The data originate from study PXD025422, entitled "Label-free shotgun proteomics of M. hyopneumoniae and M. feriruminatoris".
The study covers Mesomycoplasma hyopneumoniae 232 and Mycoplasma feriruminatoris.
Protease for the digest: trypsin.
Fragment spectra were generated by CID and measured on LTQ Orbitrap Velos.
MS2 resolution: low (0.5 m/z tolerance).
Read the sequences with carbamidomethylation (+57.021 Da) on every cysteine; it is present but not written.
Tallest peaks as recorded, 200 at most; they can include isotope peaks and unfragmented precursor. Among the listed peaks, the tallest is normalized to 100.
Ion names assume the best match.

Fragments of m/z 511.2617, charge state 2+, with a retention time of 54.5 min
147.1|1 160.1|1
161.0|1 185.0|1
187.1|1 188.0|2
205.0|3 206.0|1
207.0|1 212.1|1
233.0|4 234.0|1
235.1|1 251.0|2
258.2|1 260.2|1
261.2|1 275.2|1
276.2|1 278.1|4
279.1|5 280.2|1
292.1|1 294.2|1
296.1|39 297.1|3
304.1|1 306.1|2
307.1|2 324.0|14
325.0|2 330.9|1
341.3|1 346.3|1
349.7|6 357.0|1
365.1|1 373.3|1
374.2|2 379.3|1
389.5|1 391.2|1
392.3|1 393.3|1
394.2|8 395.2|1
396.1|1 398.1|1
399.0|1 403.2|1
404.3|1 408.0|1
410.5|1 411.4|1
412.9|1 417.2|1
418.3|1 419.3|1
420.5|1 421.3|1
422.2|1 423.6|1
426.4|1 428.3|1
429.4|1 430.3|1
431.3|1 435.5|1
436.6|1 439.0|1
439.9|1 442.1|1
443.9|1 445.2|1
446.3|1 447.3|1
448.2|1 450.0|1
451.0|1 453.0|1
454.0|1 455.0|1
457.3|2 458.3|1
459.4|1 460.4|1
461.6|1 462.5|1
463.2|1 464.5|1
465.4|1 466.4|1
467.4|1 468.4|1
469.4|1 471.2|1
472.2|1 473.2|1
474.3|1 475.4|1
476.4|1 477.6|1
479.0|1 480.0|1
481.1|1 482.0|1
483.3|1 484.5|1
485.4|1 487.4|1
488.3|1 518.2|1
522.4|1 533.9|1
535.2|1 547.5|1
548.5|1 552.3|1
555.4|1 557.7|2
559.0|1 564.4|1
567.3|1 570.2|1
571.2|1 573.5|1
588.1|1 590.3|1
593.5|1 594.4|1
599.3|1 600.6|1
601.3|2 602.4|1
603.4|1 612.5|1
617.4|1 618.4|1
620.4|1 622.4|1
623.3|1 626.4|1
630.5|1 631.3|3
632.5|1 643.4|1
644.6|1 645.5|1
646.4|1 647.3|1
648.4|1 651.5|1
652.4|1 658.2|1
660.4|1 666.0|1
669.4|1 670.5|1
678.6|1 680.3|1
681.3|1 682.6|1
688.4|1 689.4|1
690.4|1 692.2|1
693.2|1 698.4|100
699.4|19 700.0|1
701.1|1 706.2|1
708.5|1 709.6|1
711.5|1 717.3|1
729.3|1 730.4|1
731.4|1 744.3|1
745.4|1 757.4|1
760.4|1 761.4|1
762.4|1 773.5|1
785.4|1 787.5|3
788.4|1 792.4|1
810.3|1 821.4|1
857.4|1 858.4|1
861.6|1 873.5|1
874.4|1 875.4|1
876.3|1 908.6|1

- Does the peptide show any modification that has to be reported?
  None.

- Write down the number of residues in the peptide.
  Its length is 8 residues.

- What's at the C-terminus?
  Residue: lysine (K).

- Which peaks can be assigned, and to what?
  601.3: y5 | 698.4: y6 | 349.7: y6(2+) | 324.0: b2 | 307.1: b2-17 | 631.3: b5-17 | 296.1: a2 | 602.4: y5 M+1 | 632.5: b5-17 M+1 | 699.4: y6 M+1

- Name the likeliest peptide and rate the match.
  1) CYPNLNIK, high, 99%

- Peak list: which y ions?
  y5 and y6.

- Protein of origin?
  Alkaline amylopullulanas (mhp605, Q5ZZV2, Mesomycoplasma hyopneumoniae), residues 522 to 529.

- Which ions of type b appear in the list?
  b2.

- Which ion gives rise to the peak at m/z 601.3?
  The ion at m/z 601.3 is y5, corresponding to the last 5 residues (NLNIK), charge 1+.